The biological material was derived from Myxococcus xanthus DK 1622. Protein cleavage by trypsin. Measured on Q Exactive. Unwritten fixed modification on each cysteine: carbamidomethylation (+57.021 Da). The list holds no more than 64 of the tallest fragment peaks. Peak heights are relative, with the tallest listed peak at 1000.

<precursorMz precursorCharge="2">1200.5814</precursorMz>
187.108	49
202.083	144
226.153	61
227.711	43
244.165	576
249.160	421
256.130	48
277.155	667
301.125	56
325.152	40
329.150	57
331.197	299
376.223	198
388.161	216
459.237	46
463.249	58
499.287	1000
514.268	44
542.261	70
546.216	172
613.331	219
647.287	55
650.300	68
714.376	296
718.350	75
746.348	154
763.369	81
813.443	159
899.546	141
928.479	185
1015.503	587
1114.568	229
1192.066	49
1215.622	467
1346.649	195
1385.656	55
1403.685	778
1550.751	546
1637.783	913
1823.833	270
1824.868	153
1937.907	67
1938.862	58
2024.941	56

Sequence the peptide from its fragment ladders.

A precursor at m/z 1200.5814 with charge 2+ means a neutral mass of 2399.148 Da.

With water plus a proton (19.018) as the starting point, the y ladder from the C-terminus reads:
y2 244.165: +225.147 = possibly K + P (order not shown)
y3 331.197: +87.032 = S
y5 499.287: +168.090 = possibly A + P (order not shown)
y6 613.331: +114.044 = N
y7 714.376: +101.045 = T
y8 813.443: +99.067 = V
y9 928.479: +115.036 = D
y10 1015.503: +87.024 = S
y11 1114.568: +99.065 = V
y12 1215.622: +101.054 = T
y13 1346.649: +131.027 = M
y14 1403.685: +57.036 = G
y15 1550.751: +147.066 = F
y16 1637.783: +87.032 = S
y18 1937.907: +300.124 = possibly H + Y, or N + W (order not shown)
y19 2024.941: +87.034 = S
The last y ion falls 375.21 short of MH+, which corresponds to residues left unassigned

The b ladder begins at 1.007 (a proton) and is read from the N-terminus:
b2 277.155: +276.148 = possibly L/I + Y (order not shown)
b3 376.223: +99.068 = V
b4 463.249: +87.026 = S
b6 763.369: +300.120 = possibly H + Y, or N + W (order not shown)
b(n) 1385.656: +622.287 = residues left unassigned

Together the steps give [gap 276.148]VS[gap 300.120]SFGMTVSDVTN[gap 168.090]S[gap 225.147], with each open stretch written as its mass.

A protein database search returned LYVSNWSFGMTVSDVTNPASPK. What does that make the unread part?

The gap of 276.148 is LY, calculated 276.147.
The gap of 300.120 is NW, calculated 300.122.
The gap of 168.090 is PA, calculated 168.090.
The gap of 225.147 is PK, calculated 225.148.
Peptide mass: 2399.147 Da (calculated).

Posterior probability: 0.99
Fragment ions: VS internal = 187.108, SN internal = 202.083, y2-H2O = 226.153, y2 = 244.165, a2 = 249.160, PAS internal = 256.130, b2 = 277.155, y3 = 331.197, b3 = 376.223, SNW internal = 388.161, b4 = 463.249, y5 = 499.287, y6 = 613.331, y7 = 714.376, b6-NH3 = 746.348, b6 = 763.369, y8 = 813.443, y9 = 928.479, y10 = 1015.503, y11 = 1114.568, parent-NH3++ = 1192.066, y12 = 1215.622, y13 = 1346.649, b12 = 1385.656, y14 = 1403.685, y15 = 1550.751, y16 = 1637.783, y18 = 1937.907, y19 = 2024.941